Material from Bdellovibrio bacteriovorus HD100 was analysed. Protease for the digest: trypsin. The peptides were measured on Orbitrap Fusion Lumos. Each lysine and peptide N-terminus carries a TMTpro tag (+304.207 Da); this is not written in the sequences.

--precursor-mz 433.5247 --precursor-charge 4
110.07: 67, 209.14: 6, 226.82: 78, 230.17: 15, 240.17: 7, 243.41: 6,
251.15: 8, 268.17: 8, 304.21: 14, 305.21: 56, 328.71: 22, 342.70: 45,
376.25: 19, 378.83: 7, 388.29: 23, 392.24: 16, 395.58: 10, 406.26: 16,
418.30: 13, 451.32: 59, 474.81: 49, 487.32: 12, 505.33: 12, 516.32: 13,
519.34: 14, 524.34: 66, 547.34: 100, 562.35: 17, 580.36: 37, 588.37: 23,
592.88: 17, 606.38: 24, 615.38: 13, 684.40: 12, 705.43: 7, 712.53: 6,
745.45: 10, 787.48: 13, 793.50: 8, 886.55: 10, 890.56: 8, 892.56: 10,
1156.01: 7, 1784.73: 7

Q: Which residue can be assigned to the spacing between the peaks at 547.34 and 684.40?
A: Spacing 137.06 -> histidine (H), residue mass 137.06.

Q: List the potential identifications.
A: EIHVLLDRK
Confidence: 98%

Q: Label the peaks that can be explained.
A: imm(H) 110.07 | internal IH 251.15 | y2++ 304.21 | whole tag 305.21 | b3++ 342.70 | b4++ 392.24 | y7+++ 395.58 | a1+ 406.26 | y1+ 451.32 | y5++ 474.81 | b6++ 505.33 | a2+ 519.34 | y6++ 524.34 | b2+ 547.34 | y7++ 592.88 | b3+ 684.40 | y3-NH3+ 705.43